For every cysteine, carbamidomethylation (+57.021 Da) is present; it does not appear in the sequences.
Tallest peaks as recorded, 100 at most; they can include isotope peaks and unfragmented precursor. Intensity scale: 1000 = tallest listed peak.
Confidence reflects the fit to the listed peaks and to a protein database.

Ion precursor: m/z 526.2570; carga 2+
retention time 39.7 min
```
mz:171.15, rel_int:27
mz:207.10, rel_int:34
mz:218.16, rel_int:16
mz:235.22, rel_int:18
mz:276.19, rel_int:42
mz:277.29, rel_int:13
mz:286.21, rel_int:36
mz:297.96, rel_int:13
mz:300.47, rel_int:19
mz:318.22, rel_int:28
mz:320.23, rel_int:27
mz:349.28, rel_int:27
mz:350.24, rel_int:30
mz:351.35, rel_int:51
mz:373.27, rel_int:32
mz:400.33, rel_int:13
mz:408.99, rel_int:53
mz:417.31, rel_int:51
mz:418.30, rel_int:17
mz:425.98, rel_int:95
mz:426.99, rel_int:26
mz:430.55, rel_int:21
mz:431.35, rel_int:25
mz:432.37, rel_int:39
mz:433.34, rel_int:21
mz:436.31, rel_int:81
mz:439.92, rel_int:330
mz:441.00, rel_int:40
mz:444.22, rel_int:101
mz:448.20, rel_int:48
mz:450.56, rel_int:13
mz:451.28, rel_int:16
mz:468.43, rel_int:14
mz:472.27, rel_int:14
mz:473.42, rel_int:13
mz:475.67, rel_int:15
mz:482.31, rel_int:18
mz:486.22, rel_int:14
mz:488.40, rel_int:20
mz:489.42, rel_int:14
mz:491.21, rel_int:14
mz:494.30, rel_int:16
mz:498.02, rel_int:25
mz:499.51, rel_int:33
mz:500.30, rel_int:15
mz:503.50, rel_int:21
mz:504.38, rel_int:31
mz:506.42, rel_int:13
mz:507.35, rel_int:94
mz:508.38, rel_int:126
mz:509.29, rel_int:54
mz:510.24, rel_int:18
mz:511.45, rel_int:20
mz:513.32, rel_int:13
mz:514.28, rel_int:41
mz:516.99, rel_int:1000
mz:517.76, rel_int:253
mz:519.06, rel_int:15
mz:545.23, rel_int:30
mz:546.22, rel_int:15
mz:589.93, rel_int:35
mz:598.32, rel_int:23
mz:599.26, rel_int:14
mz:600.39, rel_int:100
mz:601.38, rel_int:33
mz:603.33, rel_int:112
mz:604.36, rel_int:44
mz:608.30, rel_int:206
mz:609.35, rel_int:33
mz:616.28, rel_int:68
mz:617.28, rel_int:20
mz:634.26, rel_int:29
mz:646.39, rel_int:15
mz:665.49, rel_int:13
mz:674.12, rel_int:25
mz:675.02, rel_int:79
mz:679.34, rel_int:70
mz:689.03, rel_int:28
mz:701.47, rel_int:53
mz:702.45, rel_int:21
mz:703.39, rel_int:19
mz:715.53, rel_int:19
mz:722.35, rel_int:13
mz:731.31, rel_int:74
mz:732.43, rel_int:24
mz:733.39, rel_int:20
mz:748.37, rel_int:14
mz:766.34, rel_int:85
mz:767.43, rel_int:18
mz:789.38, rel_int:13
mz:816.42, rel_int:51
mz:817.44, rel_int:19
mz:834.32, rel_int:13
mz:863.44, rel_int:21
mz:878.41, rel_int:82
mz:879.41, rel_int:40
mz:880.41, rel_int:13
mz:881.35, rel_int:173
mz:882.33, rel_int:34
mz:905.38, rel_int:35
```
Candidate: GLDSATASMAK
Assignment confidence: very strong
Formula: C42H74N12O17S
Error: -2.0 ppm
Bonds covered: 8 of 10
Observed mass: 1050.499 Da
Peak identities:
- precursor-H2O²⁺, 516.99
- y6, 608.30
- y9, 881.35
- b5, 444.22
- y5, 507.35
- y8, 766.34
- y4, 436.31
- y7, 679.34
- b7, 616.28
- b9-H2O, 816.42
- b3, 286.21
- b10, 905.38
- y9 M+1, 882.33
- y6 M+1, 609.35
- b4, 373.27
- b6, 545.23
- b2, 171.15
- y3, 349.28
- b7-H2O, 598.32
- y9-H2O, 863.44
- b7 M+1, 617.28
- b9-H2O M+1, 817.44
- y8 M+1, 767.43

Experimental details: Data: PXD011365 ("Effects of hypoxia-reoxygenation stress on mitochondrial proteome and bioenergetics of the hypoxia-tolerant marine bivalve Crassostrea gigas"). The origin of the sample is Magallana gigas. Conditions of this sample: material: gill mitochondria; extract: phosphoprotein-enriched mitochondrial proteins. The digesting enzyme was trypsin. Fragmentation method: CID. Low-resolution MS/MS; allow 0.5 m/z on fragment masses.